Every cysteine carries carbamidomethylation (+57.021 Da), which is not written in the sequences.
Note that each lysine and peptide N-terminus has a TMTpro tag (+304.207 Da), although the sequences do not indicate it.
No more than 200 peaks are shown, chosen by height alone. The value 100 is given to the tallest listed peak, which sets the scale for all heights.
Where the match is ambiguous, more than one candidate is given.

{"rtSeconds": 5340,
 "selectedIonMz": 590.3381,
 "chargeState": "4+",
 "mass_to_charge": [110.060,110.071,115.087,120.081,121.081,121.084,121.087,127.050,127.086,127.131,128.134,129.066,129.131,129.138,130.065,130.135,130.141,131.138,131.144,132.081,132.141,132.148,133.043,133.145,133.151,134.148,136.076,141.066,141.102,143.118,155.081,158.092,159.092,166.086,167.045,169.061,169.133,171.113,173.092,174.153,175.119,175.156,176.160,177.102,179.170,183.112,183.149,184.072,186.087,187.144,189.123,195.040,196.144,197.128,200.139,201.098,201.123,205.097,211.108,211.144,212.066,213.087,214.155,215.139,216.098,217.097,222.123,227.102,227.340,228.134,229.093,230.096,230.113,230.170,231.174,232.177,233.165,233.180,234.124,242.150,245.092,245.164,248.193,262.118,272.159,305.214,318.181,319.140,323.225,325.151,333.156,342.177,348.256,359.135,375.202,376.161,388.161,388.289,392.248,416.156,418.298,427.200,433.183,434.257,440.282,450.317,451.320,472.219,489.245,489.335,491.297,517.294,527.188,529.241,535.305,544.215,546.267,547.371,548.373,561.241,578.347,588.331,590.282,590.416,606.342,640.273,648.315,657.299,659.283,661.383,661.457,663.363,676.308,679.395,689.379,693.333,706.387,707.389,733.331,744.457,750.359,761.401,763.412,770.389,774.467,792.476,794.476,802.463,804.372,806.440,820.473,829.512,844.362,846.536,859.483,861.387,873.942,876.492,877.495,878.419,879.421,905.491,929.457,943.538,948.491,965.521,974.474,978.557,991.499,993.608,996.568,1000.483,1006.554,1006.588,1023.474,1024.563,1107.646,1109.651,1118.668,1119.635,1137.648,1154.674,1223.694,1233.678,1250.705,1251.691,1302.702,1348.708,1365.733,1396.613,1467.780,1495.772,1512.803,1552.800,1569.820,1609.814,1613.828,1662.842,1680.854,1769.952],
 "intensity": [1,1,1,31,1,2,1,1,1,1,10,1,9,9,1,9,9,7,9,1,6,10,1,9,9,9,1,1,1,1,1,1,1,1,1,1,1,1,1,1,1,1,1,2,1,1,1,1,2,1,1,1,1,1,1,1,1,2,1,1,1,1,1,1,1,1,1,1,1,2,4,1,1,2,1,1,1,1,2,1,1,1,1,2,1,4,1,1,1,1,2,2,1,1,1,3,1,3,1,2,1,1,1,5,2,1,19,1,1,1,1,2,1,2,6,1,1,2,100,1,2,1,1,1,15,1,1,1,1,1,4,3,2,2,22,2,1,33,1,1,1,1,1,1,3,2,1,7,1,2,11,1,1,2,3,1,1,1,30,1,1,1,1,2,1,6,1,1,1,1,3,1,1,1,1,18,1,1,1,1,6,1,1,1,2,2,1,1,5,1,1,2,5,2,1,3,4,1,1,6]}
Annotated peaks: 548.373 is y2; 707.389 is b4; 120.081 is immonium F; 877.495 is b6; 689.379 is b4-H2O; 451.320 is y1; 1024.563 is b7; 606.342 is b3; 820.473 is b5; 128.134 is reporter ion; 132.148 is reporter ion; 129.131 is reporter ion; 133.151 is reporter ion; 130.141 is reporter ion; 133.145 is reporter ion; 130.135 is reporter ion; 131.144 is reporter ion; 134.148 is reporter ion; 129.138 is reporter ion; 802.463 is b5-H2O; 131.138 is reporter ion; 1137.648 is b8; 535.305 is b2; 132.141 is reporter ion; 1512.803 is b11; 434.257 is b1; 1365.733 is b10; 229.093 is int(NN); 661.457 is y3; 305.214 is cleaved tag; 376.161 is int(NNF); 996.568 is a7; 859.483 is b6-H2O; 1251.691 is b9; 846.536 is y5; 262.118 is int(NF); 679.395 is a4; 186.087 is int(GQ); 234.124 is int(NF-CO); 333.156 is int(FGQ); 578.347 is a3; 121.084 is immonium F M+1; 1495.772 is b11-NH3; 228.134 is int(IN); 177.102 is int(GF-CO); 205.097 is int(GF); 342.177 is int(INN); 792.476 is a5; 1552.800 is b12-NH3; 517.294 is b2-H2O; 1348.708 is b10-NH3; 433.183 is int(NNFG); 1006.554 is b7-H2O; 489.245 is int(FINN); 318.181 is int(IGF); 588.331 is b3-H2O; 187.144 is int(TI-CO); 1569.820 is b12; 272.159 is int(TIG); 319.140 is int(NFG); 197.128 is int(TI-H2O); 1119.635 is b8-H2O; 1233.678 is b9-H2O; 375.202 is int(FIN); 201.098 is int(NN-CO); 214.155 is int(QI-CO); 1109.651 is a8; 215.139 is int(TI); 1680.854 is b13-NH3; 171.113 is int(IG); 993.608 is y6; 829.512 is y5-NH3; 155.081 is int(TA-H2O); 183.149 is int(IP-CO); 230.096 is int(NN) M+1; 242.150 is int(QI); 143.118 is int(IG-CO); 158.092 is int(GQ-CO); 200.139 is int(IN-CO); 211.144 is int(IP); 1223.694 is a9; 1107.646 is y7; 127.131 is reporter ion; 173.092 is int(TA)
Peptide: ETATIGFINNFGQIPK
Confidence in the match: 0.99
Error: -0.3 ppm
Matched intensity: 83%

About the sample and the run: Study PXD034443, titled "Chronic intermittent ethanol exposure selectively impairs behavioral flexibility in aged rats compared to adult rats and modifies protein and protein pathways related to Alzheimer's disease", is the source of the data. Sample: Rattus norvegicus. Sample conditions: material: hippocampus; time: aged (70 weeks old at start); tmt mix: ethanol gavage and water gavage rats; fraction: 12. The peptides come from proteins digested with trypsin. For these measurements the instrument was Q Exactive HF.